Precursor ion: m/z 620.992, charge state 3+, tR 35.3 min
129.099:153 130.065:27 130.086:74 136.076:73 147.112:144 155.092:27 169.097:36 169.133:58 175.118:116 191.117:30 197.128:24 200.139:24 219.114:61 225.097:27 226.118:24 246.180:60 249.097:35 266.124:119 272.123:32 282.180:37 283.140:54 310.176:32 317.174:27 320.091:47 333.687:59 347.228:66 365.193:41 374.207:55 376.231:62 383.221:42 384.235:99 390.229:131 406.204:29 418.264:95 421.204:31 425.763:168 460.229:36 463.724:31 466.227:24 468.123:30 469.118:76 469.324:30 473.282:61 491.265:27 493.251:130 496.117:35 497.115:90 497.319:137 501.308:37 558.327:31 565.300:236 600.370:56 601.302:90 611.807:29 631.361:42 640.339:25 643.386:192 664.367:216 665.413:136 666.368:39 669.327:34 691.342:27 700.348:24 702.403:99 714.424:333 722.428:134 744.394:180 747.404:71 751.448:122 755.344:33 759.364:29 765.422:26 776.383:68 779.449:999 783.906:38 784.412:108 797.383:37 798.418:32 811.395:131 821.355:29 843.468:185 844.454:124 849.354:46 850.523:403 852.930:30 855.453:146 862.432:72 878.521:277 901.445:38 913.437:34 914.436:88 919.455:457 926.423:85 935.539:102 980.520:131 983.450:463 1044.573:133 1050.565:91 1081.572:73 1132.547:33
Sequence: LNRLPAGGVGDM[Oxidation]VM[Oxidation]ATVK
How sure: 99%
PTMs: oxidation on M12 and oxidation on M14
Formula: C78H137N23O25S2
Monoisotopic mass: 1859.9597 Da
Bonds covered: 14 of 17
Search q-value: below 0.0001
Measured neutral mass: 1859.954 Da
Order not shown by the fragments: L1-R3, P5-A6
Explained peaks:
147.112,y1
246.180,y2
347.228,y3
418.264,y4
565.300,y5
664.367,y6
811.395,y7
406.204,y7²⁺
926.423,y8
983.450,y9
384.235,b3
497.319,b4
665.413,b6
722.428,b7
779.449,b8
390.229,b8²⁺
878.521,b9
935.539,b10
1050.565,b11
130.086,y1-NH3
600.370,y6-CH4SO
747.404,y7-CH4SO
374.207,y7-CH4SO²⁺
862.432,y8-CH4SO
919.455,y9-CH4SO
200.139,a2
469.324,a4
850.523,a9
226.118,PAG internal
272.123,VGD internal
282.180,LPA internal
283.140,PAGG internal
320.091,GDM[Oxidation] internal
Likely co-fragmented peptide: HQVQPWHPSSTLTHEAGLAVQR/4 at m/z 620.57, with y1 175.118, b2 266.124, b3 365.193, y4 473.282, b4 493.251, y6 643.386, y7 714.424, b6 776.383, y8 843.468, b7 913.437, y9 980.520, y10 1081.572

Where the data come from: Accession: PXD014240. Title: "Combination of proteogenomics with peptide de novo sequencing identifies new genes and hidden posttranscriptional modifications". Taxonomy: Sordaria macrospora. The sample: strain: R19027 (wild type); genotype: wild type; genome: PRJNA391581; material: mycelium; time: 7 days; medium: BMM liquid medium; method: trypsin digestion, pH 8. Digestion protease: trypsin.